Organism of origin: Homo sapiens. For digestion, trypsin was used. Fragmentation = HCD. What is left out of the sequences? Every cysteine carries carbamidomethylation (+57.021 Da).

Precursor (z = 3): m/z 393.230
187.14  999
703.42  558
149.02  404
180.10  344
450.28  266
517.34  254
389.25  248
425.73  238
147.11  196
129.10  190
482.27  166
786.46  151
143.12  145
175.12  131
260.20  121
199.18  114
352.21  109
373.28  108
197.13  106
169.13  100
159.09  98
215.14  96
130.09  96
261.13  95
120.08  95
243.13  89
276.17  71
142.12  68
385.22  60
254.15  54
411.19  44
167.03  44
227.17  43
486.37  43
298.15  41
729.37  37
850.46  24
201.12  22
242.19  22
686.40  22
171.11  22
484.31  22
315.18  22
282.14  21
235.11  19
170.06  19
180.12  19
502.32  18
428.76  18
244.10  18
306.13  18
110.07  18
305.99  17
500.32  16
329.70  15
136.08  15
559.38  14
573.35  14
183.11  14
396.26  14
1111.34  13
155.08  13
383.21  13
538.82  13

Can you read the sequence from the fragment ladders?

The precursor has m/z 393.230 and charge 3+, which gives a neutral mass of 1176.668 Da.

With water plus a proton (19.018) as the starting point, the y ladder from the C-terminus reads:
y1 175.12: +156.10 = R
y2 276.17: +101.05 = T
y3 389.25: +113.08 = L/I
y4 517.34: +128.09 = K
y5 703.42: +186.08 = W
y6 850.46: +147.04 = M(+15.99)
Remainder from the last y ion to MH+: 327.22 = a gap of unknown composition

Result: [gap 327.22]M(ox)WKLTR, incomplete where a mass is shown. Leu and Ile weigh the same, so both are written L.

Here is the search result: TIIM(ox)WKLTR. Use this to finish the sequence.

TII accounts for the 327.22 gap (calc. 327.216).
Its calculated mass is 1176.669 Da, and the precursor gives 1176.668.

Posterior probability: 99%
Peak annotations: 159.09 (Imm-W) | 175.12 (y1) | 187.14 (a2) | 197.13 (b2-H2O) | 199.18 (int(II-CO)) | 215.14 (b2) | 227.17 (int(II)) | 242.19 (int(KL)) | 261.13 (int(IM(ox))) | 276.17 (y2) | 315.18 (int(WK)) | 352.21 (y5²⁺) | 389.25 (y3) | 425.73 (y6²⁺) | 450.28 (y7-CH4SO²⁺) | 482.27 (y7²⁺) | 500.32 (y4-NH3) | 517.34 (y4) | 686.40 (y5-NH3) | 703.42 (y5) | 786.46 (y6-CH4SO) | 850.46 (y6)